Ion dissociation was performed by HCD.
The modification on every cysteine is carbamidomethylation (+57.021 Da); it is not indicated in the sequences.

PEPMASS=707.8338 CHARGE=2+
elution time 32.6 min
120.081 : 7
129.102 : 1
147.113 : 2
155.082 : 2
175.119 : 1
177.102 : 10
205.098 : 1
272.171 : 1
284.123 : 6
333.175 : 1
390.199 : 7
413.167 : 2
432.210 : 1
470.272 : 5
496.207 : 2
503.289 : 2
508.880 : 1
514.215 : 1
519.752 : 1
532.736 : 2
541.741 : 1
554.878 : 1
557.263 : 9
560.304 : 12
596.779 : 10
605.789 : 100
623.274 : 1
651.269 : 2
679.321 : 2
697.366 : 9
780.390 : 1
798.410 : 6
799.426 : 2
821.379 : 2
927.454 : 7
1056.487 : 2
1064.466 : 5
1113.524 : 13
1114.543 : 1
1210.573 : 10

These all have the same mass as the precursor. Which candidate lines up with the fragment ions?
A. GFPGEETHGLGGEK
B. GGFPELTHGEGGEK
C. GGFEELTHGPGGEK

GFPGEETHGLGGEK, labeled A. Matched b and y fragment ions: 16 for A, 7 for B and 5 for C.

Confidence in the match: very high
Fragment matches: 147.113 -> y1 | 333.175 -> y3 | 390.199 -> y4 | 503.289 -> y5 | 560.304 -> y6 | 697.366 -> y7 | 798.410 -> y8 | 927.454 -> y9 | 1056.487 -> y10 | 1113.524 -> y11 | 557.263 -> y11 2+ | 1210.573 -> y12 | 605.789 -> y12 2+ | 679.321 -> y13 2+ | 205.098 -> b2 | 541.741 -> b11 2+ | 129.102 -> y1-H2O | 780.390 -> y8-H2O | 519.752 -> y10-H2O 2+ | 596.779 -> y12-H2O 2+ | 1064.466 -> b11-H2O | 532.736 -> b11-H2O 2+ | 177.102 -> a2 | 155.082 -> internal PG | 284.123 -> internal PGE | 413.167 -> internal PGEE | 514.215 -> internal PGEET | 120.081 -> immonium F